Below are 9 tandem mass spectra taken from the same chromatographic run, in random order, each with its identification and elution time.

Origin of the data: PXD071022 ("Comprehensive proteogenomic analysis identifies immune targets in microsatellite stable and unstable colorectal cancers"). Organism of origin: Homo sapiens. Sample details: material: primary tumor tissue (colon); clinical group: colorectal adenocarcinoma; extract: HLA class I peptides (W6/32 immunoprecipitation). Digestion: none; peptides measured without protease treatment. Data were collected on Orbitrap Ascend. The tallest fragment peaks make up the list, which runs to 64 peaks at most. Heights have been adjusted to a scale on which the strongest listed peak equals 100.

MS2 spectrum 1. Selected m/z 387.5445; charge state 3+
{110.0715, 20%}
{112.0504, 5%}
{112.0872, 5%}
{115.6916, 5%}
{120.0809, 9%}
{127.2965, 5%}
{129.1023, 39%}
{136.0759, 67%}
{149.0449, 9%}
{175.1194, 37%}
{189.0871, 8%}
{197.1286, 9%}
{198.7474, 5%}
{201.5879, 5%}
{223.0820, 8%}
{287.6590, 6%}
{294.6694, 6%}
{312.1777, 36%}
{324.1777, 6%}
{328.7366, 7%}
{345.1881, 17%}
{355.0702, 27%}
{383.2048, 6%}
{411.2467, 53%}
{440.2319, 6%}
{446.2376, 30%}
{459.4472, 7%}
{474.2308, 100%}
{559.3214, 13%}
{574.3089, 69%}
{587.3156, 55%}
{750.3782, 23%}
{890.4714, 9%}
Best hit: RTSEIYVHR (prob. 99%)
Peak assignments: 110.0715: imm. H; 112.0872: imm. R-NH3; 136.0759: imm. Y; 175.1194: y1; 189.0871: int(TS); 287.6590: y4^2; 312.1777: y2; 345.1881: b3; 411.2467: y3; 446.2376: a4; 474.2308: b4; 559.3214: a5; 574.3089: y4; 587.3156: b5; 750.3782: b6
Recorded at 24.2 min

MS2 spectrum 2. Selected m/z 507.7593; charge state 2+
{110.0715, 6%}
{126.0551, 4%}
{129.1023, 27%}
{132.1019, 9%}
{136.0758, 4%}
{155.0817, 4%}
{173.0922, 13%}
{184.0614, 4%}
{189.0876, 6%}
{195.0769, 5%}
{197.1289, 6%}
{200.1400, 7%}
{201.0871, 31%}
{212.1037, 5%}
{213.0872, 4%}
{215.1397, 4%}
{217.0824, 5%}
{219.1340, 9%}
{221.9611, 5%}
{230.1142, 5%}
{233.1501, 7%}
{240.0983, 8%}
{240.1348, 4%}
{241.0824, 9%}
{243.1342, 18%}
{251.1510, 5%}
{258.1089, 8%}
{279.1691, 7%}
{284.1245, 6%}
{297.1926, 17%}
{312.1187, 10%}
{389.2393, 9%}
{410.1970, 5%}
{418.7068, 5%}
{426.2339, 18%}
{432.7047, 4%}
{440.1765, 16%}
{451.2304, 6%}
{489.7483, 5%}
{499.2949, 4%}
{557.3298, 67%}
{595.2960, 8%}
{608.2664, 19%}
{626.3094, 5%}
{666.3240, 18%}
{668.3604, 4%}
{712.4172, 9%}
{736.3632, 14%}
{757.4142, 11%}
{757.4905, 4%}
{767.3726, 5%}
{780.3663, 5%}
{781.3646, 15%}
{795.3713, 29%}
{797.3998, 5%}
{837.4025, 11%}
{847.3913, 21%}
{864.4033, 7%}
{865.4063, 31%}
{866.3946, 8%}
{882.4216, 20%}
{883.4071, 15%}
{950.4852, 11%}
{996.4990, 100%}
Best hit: QEAEPAKEL (prob. 98%)
Peak assignments: 132.1019: y1; 230.1142: a2; 240.0983: b2-H2O; 241.0824: b2-NH3; 243.1342: y2-H2O; 258.1089: b2; 279.1691: y5^2; 297.1926: int(PAK); 312.1187: b3-NH3; 389.2393: y3; 426.2339: int(EPAK); 440.1765: b4-H2O; 557.3298: y5; 608.2664: b6-H2O; 668.3604: y6-H2O; 736.3632: b7-H2O; 757.4142: y7; 865.4063: b8-H2O; 866.3946: b8-NH3
Recorded at 32.3 min

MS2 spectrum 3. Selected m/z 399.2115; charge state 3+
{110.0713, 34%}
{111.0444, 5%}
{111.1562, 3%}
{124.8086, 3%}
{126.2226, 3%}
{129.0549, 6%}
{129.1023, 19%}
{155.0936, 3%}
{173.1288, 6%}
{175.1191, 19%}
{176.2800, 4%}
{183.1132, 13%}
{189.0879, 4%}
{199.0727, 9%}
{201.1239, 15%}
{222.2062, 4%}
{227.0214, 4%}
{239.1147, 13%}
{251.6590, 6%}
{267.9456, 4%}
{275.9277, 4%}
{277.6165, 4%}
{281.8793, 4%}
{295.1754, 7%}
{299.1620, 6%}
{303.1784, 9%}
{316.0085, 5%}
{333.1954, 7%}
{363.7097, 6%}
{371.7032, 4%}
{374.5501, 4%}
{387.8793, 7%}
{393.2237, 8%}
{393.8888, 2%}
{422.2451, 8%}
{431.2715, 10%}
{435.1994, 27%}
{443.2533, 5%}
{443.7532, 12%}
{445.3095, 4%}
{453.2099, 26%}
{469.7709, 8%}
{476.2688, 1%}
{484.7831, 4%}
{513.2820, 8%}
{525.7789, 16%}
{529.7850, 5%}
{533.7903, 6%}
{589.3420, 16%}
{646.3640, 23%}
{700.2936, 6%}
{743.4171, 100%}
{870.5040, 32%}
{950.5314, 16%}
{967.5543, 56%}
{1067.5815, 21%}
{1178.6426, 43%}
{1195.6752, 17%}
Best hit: HTVDPGSAKQR (prob. 99%)
Peak assignments: 110.0713: imm. H; 173.1288: int(TV-CO); 175.1191: y1; 183.1132: int(TV-H2O); 201.1239: int(TV); 239.1147: b2; 251.6590: y4^2; 295.1754: y5^2; 303.1784: y2; 431.2715: y3; 435.1994: b4-H2O; 453.2099: b4; 529.7850: y10^2; 589.3420: y5; 646.3640: y6; 743.4171: y7
Recorded at 9.7 min

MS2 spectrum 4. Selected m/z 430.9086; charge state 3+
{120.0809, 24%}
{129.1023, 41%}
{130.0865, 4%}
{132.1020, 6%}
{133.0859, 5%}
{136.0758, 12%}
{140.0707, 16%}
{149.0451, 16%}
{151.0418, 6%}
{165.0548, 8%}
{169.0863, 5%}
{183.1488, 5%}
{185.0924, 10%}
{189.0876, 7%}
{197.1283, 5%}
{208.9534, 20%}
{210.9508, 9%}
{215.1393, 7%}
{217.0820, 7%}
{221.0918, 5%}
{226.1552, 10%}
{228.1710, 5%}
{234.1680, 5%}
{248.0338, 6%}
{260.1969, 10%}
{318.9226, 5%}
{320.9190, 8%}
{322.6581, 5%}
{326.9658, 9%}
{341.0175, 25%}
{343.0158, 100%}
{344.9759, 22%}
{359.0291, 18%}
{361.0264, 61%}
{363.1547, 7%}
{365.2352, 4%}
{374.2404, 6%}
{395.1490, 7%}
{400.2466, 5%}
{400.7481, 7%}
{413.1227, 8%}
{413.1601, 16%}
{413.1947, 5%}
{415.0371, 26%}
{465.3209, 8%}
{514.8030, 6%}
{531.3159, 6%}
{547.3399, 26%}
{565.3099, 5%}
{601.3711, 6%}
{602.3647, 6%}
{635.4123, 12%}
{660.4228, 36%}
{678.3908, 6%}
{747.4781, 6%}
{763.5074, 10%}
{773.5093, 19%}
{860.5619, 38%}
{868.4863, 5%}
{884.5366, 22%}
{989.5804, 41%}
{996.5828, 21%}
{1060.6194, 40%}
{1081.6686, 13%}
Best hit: ETASELLMRLK (prob. 99%)
Peak assignments: 129.1023: y1-H2O; 130.0865: y1-NH3; 260.1969: y2; 547.3399: y4; 660.4228: y5; 773.5093: y6; 884.5366: y7-H2O; 989.5804: y8; 1060.6194: y9
Recorded at 84.9 min

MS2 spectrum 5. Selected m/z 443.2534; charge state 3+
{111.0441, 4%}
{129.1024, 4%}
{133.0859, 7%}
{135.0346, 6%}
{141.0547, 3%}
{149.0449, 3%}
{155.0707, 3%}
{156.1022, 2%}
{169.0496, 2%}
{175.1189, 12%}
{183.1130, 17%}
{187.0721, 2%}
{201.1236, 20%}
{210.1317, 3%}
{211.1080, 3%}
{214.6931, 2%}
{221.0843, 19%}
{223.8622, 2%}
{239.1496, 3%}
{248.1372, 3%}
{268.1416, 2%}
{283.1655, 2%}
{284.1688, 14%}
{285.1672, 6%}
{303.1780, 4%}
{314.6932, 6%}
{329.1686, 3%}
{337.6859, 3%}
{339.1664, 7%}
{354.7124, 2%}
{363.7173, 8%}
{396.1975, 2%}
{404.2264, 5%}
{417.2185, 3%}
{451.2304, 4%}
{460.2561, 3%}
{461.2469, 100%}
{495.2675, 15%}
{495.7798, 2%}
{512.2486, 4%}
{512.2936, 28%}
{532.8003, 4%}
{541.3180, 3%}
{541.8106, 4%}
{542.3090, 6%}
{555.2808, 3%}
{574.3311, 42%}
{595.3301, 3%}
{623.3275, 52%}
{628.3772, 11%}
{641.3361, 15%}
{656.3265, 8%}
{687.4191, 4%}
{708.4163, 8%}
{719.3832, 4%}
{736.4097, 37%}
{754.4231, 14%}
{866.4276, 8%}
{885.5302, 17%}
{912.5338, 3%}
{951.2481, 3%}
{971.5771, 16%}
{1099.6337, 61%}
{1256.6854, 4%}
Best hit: EVQRQLIGTQR (prob. 99%)
Peak assignments: 175.1189: y1; 201.1236: a2; 211.1080: b2-H2O; 248.1372: b4-H2O^2; 285.1672: y2-H2O; 303.1780: y2; 339.1664: b3-H2O; 404.2264: y3; 461.2469: y4; 495.2675: b4-H2O; 512.2936: int(VQRQ); 541.3180: y9-H2O^2; 541.8106: y9-NH3^2; 574.3311: y5; 623.3275: b5-H2O; 641.3361: b5; 687.4191: y6; 736.4097: b6-H2O; 754.4231: b6; 971.5771: y8; 1099.6337: y9
Recorded at 32.5 min

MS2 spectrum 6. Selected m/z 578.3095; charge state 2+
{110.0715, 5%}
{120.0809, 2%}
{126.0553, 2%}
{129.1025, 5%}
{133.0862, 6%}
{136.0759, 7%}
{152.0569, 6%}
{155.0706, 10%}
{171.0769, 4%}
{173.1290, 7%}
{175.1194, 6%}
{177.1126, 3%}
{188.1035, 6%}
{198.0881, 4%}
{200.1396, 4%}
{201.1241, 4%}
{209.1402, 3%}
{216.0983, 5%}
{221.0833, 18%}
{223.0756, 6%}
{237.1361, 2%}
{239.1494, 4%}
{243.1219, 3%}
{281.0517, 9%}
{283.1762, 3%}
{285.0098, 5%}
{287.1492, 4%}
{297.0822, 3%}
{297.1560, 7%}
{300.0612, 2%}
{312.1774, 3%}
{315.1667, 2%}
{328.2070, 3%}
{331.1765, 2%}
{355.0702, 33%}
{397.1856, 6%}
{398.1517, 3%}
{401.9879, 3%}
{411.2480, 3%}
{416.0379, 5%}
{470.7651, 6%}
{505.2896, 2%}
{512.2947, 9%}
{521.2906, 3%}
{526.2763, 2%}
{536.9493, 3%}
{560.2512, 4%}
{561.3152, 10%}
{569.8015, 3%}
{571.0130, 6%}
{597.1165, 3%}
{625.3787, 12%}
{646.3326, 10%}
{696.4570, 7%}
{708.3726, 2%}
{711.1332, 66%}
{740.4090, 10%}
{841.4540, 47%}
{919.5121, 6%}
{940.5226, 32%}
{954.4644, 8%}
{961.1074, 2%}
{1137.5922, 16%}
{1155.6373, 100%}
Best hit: NTVTDLTVHR (prob. 99%)
Peak assignments: 110.0715: imm. H; 175.1194: y1; 188.1035: a2; 198.0881: b2-H2O; 216.0983: b2; 297.1560: b3-H2O; 312.1774: y2; 315.1667: b3; 411.2480: y3; 470.7651: y8^2; 512.2947: y4; 521.2906: y9^2; 569.8015: prec-NH3^2; 625.3787: y5; 740.4090: y6; 841.4540: y7; 940.5226: y8
Recorded at 42.2 min

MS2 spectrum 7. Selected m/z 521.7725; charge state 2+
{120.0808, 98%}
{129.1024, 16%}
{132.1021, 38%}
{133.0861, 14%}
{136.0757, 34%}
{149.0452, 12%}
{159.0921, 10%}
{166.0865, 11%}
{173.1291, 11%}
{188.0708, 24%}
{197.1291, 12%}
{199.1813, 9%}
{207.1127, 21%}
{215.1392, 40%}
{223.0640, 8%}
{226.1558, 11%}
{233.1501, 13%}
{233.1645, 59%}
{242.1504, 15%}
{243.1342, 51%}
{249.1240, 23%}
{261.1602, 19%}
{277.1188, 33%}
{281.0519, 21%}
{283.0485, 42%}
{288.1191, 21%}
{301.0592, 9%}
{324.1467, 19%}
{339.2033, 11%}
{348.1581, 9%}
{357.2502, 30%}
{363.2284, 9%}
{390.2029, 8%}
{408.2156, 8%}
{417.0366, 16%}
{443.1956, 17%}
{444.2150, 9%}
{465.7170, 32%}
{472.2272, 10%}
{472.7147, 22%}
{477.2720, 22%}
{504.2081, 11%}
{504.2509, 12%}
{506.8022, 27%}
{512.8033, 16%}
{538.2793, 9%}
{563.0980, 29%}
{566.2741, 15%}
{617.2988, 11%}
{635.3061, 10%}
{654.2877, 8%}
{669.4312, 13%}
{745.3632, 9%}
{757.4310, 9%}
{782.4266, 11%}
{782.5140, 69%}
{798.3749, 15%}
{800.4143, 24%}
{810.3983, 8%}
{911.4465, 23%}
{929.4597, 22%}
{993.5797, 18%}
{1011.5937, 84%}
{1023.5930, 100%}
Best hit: LEWHPFTL (prob. 98%)
Peak assignments: 120.0808: imm. F; 132.1021: y1; 159.0921: imm. W; 215.1392: a2; 233.1501: y2; 243.1342: b2; 477.2720: y4; 538.2793: a4; 566.2741: b4; 800.4143: y6; 810.3983: b6; 911.4465: b7; 929.4597: y7
Recorded at 111.8 min

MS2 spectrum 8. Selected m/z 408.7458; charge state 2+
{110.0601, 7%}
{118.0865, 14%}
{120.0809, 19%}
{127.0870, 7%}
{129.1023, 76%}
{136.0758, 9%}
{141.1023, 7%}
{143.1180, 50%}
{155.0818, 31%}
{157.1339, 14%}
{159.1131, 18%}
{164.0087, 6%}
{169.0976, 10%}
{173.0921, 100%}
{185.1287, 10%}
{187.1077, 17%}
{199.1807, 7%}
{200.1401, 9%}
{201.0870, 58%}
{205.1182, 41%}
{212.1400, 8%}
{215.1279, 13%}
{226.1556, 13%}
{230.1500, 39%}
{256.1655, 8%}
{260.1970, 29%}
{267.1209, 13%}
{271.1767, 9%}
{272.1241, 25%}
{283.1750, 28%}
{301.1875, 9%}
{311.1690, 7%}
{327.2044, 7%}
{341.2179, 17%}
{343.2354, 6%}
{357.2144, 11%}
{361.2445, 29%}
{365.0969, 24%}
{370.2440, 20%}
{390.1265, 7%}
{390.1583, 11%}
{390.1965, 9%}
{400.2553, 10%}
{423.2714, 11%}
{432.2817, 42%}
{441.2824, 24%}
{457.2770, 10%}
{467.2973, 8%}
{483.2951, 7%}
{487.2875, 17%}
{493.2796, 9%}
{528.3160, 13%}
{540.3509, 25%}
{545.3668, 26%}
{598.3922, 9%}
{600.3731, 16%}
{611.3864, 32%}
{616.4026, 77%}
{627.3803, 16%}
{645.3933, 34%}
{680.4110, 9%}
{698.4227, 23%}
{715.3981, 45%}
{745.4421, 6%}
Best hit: AEALATKL (prob. 99%)
Peak assignments: 173.0921: a2; 201.0870: b2; 256.1655: int(ALA); 260.1970: y2; 272.1241: b3; 283.1750: int(ATK-H2O); 301.1875: int(ATK); 343.2354: y3-H2O; 357.2144: int(ALAT); 361.2445: y3; 432.2817: y4; 545.3668: y5; 598.3922: y6-H2O; 616.4026: y6; 745.4421: y7
Recorded at 48.6 min

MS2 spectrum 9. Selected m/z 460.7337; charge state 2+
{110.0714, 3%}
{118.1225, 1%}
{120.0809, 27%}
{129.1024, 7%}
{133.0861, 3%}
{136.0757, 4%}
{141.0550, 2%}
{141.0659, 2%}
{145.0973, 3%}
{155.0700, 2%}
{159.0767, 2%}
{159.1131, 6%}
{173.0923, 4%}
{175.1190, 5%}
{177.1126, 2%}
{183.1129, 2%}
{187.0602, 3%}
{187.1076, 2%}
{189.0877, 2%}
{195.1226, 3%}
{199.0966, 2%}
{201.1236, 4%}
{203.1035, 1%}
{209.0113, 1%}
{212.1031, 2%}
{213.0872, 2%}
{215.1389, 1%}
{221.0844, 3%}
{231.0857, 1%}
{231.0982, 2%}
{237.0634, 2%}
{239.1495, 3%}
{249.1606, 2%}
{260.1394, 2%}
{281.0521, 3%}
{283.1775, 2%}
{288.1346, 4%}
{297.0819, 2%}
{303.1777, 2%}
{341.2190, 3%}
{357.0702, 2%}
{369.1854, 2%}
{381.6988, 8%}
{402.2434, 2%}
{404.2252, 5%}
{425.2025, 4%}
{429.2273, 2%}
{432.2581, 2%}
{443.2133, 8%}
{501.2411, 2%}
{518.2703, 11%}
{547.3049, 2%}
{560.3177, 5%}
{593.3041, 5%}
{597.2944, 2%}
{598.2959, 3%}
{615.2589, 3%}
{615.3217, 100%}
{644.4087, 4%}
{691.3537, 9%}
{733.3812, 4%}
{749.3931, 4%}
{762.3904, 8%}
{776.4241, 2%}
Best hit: GTFPNTGAR (prob. 99%)
Peak assignments: 120.0809: imm. F; 141.0659: b2-H2O; 159.0767: b2; 175.1190: y1; 212.1031: int(PN); 288.1346: b3-H2O; 303.1777: y3; 381.6988: y7^2; 404.2252: y4; 501.2411: y5-NH3; 518.2703: y5; 598.2959: y6-NH3; 615.3217: y6; 762.3904: y7
Recorded at 31.0 min